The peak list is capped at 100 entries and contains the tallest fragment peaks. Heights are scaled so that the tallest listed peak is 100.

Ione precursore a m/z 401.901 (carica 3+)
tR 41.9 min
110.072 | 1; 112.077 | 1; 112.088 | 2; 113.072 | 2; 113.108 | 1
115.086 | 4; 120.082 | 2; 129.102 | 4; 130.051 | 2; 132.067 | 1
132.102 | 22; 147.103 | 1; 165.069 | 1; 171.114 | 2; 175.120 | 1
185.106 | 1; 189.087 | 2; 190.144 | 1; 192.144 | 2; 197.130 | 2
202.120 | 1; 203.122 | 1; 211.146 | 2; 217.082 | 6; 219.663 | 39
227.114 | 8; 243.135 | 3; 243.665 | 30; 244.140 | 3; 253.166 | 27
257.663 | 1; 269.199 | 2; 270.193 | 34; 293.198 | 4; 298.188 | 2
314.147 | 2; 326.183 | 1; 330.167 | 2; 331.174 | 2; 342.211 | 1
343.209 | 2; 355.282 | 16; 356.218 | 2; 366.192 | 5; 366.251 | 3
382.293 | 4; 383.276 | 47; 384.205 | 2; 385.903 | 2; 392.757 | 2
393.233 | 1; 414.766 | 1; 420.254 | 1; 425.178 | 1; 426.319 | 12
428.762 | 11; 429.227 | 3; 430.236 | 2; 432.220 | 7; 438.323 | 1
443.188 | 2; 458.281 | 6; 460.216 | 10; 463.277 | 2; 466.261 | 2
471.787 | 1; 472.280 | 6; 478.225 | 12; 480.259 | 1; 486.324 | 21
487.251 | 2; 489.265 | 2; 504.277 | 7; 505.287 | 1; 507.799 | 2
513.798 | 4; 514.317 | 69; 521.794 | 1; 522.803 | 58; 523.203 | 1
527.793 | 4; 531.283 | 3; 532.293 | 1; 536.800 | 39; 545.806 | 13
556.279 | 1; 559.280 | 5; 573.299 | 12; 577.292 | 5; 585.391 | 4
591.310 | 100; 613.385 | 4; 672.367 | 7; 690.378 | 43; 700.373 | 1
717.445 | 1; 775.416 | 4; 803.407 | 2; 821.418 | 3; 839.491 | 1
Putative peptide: IRIMVSRSEL (prob. 0.70); alternatively IRIMVSRSEI (prob. 0.25)
The sequence fits with Ile and with Leu.
Matched peaks (first sequence):
  591.310 y5
  514.317 b4
  383.276 b3
  690.378 y6
  536.800 b9 2+
  270.193 b2
  253.166 b2-NH3
  132.102 y1
  486.324 a4
  355.282 a3
  545.806 y9 2+
  573.299 y5-H2O
  428.762 b7 2+
  460.216 SRSE internal
  672.367 y6-H2O
  504.277 y4
  472.280 b8 2+
  217.082 SE internal
  613.385 b5
  585.391 a5
  527.793 b9-H2O 2+
  244.140 SR internal
  366.251 b3-NH3
  243.135 y2-H2O
  821.418 y7
  343.209 VSR internal
  189.087 SE-CO internal
  112.088 imm(R-NH3)
  331.174 SRS internal
  330.167 y3-H2O
  803.407 y7-H2O
  192.144 b3 2+
  463.277 b8-H2O 2+
  487.251 y4-NH3
  298.188 b5-H2O 2+
  420.254 b7-NH3 2+
  839.491 b7-NH3
  257.663 b4 2+

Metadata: Sample source (organism): Homo sapiens. Sample details: strain: BT245; material: cells; genotype: H3K27M knockout (mutant H3F3A allele disrupted); health: diffuse midline glioma, H3K27-altered; treatment: untreated; medium: tumour stem medium; extract: HLA class I immunoprecipitation (W6/32). These are peptides measured without any protease digest. Note that the data were acquired on Orbitrap Exploris 480 with HCD fragmentation.